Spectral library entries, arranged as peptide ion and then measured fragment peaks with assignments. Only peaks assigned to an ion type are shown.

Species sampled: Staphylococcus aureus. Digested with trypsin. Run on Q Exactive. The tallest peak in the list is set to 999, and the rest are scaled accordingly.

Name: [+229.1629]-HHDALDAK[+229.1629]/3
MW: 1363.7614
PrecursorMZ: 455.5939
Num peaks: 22
110.071 373 immonium H
159.076 27 int DA-CO
187.071 18 int DA
253.093 83 int HD
324.129 20 int HDA
339.234 67 a1
367.229 362 b1
376.275 150 y1
447.312 330 y2
476.293 94 a2
504.287 168 b2
544.329 28 y3-H2O
562.339 333 y3
601.304 32 b3-H2O
619.314 999 b3
662.356 47 a4
672.340 17 b4-H2O
675.423 95 y4
690.351 295 b4
746.460 61 y5
861.486 27 y6
918.463 42 b6
Estimated confidence: 0.99

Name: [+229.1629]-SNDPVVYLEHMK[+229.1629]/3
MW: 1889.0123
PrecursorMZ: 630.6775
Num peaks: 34
102.055 28 immonium E
110.071 472 immonium H
136.076 622 immonium Y
169.133 42 int PV-CO
197.128 43 int PV
230.170 232 intact tag
235.144 34 int VY-CO
249.098 59 int EH-H2O
249.160 73 int YL-CO
263.139 40 int VY
267.109 64 int EH
269.106 42 int HM
277.154 36 int YL
296.196 29 int PVV
317.202 27 b1
376.275 520 y1
431.244 65 b2
507.316 759 y2
546.271 999 b3
643.324 427 b4
644.374 710 y3
714.398 198 a5
742.392 810 b5
755.406 140 y4-H2O
773.417 291 y4
813.466 103 a6
841.460 592 b6
886.501 163 y5
976.528 46 a7
1004.524 209 b7
1049.565 167 y6
1117.608 55 b8
1148.632 57 y7
1246.651 68 b9
Estimated confidence: 0.99

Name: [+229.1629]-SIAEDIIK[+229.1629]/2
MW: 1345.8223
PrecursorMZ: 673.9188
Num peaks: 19
102.055 125 immonium E
230.170 983 intact tag
289.207 118 a1
317.202 427 b1
376.275 607 y1
402.291 142 a2
430.286 264 b2
489.359 317 y2
501.323 202 b3
602.373 51 a4
602.443 466 y3
630.365 234 b4
717.472 221 y4
745.392 999 b5
846.514 168 y5
858.476 365 b6
917.550 305 y6
971.560 257 b7
1030.635 132 y7
Estimated confidence: 0.99

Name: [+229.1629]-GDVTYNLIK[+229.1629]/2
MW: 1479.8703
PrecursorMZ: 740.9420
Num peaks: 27
136.076 71 immonium Y
230.170 896 intact tag
278.113 49 int YN
287.191 91 b1
376.275 912 y1
402.218 999 b2
473.293 112 a3
489.359 390 y2
501.286 290 b3
574.339 55 a4
584.323 69 b4-H2O
602.334 400 b4
602.443 223 y3
699.461 47 y4-NH3
716.486 273 y4
737.402 134 a5
747.385 47 b5-H2O
765.397 282 b5
851.444 121 a6
879.440 747 b6
879.547 225 y5
964.529 166 a7
980.596 240 y6
992.524 678 b7
1077.614 48 a8
1079.665 227 y7
1105.608 363 b8
Estimated confidence: 0.99

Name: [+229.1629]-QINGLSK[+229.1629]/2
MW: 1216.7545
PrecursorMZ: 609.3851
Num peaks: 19
230.170 999 intact tag
330.234 283 a1
358.229 839 b1
376.276 301 y1
443.318 109 a2
463.308 370 y2
471.313 281 b2
557.361 38 a3
576.392 94 y3
585.356 207 b3
600.380 87 precursor-H2O 2+
633.414 294 y4
642.377 211 b4
727.467 124 a5
730.430 72 y5-NH3
747.456 472 y5
755.462 225 b5
842.491 98 b6
860.545 419 y6
Estimated confidence: 0.99